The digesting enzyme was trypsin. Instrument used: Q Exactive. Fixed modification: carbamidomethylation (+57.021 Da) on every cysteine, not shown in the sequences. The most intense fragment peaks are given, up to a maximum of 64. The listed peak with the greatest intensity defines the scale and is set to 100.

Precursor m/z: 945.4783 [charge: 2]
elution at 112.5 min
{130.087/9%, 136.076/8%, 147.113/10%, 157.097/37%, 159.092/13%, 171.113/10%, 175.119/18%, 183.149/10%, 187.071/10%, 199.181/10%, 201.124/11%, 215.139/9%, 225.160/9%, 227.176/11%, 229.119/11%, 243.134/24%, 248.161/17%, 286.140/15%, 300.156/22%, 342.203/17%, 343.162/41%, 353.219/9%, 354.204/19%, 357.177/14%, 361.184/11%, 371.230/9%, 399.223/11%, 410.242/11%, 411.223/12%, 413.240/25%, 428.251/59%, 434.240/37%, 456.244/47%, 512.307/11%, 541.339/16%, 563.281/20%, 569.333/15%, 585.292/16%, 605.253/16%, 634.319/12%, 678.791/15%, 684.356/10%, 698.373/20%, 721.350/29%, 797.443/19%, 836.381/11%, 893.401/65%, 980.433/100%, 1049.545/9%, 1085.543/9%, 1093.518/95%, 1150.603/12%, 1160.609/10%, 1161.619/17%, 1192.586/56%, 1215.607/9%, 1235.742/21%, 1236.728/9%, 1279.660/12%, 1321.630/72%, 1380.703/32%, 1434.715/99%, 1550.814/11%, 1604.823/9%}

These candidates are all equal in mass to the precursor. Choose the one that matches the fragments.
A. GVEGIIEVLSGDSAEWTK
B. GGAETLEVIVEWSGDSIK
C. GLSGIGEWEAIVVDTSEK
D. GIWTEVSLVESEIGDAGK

A
Matched b and y ions per candidate: 21 for A, 1 for B, 3 for C and 2 for D.

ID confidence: 99%
Fragment assignments: y1-NH3 (130.087), y1 (147.113), b2 (157.097), Imm-W (159.092), int GI (171.113), int EG (187.071), int II-CO (199.181), int LS (201.124), int IE-CO (215.139), int II (227.176), int VE (229.119), int IE (243.134), y2 (248.161), b3 (286.140), int EGI (300.156), int IEV (342.203), b4 (343.162), int VEGI (399.223), int EGII (413.240), a5 (428.251), y3 (434.240), b5 (456.244), a6 (541.339), y4 (563.281), b6 (569.333), y5 (634.319), b7 (698.373), y6 (721.350), b8 (797.443), y7 (836.381), y8 (893.401), y9 (980.433), y10 (1093.518), y11 (1192.586), y12 (1321.630), y13 (1434.715), y15 (1604.823)